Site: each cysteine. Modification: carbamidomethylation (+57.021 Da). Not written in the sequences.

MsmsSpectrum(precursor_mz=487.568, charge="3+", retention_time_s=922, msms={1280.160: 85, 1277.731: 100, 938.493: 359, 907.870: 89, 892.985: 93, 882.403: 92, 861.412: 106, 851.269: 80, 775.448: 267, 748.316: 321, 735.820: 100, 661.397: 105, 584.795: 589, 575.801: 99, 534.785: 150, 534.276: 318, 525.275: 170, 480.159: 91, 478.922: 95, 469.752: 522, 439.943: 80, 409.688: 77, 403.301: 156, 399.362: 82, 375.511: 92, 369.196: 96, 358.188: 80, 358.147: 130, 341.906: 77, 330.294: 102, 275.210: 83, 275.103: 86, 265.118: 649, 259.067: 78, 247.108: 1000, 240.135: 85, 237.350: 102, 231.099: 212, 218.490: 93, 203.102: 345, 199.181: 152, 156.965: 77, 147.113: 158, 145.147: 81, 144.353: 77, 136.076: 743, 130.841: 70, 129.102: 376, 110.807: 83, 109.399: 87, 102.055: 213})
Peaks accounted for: y1 147.11; y2 275.21; y3 403.30; y5 661.40; y7 938.49; y7++ 469.75; y8++ 534.28; y9++ 584.80; y1-H2O 129.10; y8-H2O++ 525.28; y9-H2O++ 575.80; b2-H2O 275.10; a1 102.06; a2 265.12; TE-CO internal 203.10; TE internal 231.10; Y immonium 136.08
Best hit: EYTEYNEEKKK [very high]
Mods: none
Molecular formula: C64H97N15O24
Theoretical neutral mass: 1459.6831 Da
Bonds covered: 7 of 10
Source protein: STAM-binding protein (STAMBP, O95630)
Residues: 117-127
Protein's organism: Homo sapiens
Order taken from the database: E1-Y2, Y5-N6

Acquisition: The sample originates from Homo sapiens. Peptides were generated by digestion with trypsin. Which fragmentation method? HCD.